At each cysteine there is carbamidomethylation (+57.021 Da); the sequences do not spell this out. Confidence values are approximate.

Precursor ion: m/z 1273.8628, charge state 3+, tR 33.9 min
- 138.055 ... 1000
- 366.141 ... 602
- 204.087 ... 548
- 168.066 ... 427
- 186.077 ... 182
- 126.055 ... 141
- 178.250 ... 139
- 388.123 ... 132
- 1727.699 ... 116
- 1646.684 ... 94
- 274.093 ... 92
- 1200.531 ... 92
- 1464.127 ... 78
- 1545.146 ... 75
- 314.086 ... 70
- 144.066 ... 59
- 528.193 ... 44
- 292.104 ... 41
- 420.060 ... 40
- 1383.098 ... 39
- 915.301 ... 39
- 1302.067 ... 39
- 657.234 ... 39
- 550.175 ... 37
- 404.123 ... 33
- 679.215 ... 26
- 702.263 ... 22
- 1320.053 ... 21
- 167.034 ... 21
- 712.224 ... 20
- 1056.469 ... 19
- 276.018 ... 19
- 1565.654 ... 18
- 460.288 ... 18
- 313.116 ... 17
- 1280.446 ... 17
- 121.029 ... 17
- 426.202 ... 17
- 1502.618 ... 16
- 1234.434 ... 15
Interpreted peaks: -
Call: no reliable match
Precursor neutral mass: 3818.567 Da

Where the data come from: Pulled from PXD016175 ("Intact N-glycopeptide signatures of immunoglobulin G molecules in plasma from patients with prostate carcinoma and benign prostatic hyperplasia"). Source species: Homo sapiens. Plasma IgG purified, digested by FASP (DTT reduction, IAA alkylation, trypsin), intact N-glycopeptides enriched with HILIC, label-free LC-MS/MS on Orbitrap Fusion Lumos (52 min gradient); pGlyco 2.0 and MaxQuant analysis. Sample conditions: material: blood plasma, purified IgG; clinical group: benign prostatic hyperplasia; extract: HILIC N-glycopeptide enrichment. The protease here was trypsin. Mass spectrometer: Orbitrap Fusion Lumos. Fragmentation method: HCD.